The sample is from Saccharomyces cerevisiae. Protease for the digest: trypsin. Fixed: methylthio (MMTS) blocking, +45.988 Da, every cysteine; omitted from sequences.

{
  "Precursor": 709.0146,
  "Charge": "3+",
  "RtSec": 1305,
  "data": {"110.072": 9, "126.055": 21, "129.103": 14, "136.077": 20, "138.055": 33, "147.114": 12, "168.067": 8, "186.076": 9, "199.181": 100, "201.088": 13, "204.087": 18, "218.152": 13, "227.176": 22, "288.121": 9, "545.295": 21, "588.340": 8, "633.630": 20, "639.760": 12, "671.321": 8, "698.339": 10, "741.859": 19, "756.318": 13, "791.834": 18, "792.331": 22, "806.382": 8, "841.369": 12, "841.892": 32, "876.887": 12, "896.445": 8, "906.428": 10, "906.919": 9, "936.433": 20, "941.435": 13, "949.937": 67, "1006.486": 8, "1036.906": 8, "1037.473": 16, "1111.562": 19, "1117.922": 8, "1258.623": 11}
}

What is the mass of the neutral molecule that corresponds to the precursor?
Multiplying (m/z − 1.00728) by 3 gives a neutral mass of 2124.022 Da.

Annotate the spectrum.
147.114 y1 +K, 218.152 y2 +A, 588.340 y6, 896.445 y9 +GNH, 1111.562 y11 +SQ, 1258.623 y12 +F, 698.339 y13²⁺ +H, 741.859 y14²⁺ +S, 806.382 y15²⁺ +E, 841.892 y16²⁺ +A, 906.428 y17²⁺ +E, 949.937 y18²⁺ +S, 633.630 y18³⁺, 1006.486 y19²⁺ +I, 671.321 y19³⁺, 227.176 b2 +LI, 129.103 y1-H2O, 941.435 y18-NH3²⁺, 199.181 a2, 201.088 int. EA, 288.121 int. SEA, 110.072 imm(H)

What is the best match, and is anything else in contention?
{"LISEAESHFSQGNHAEAVAK": "almost certain"}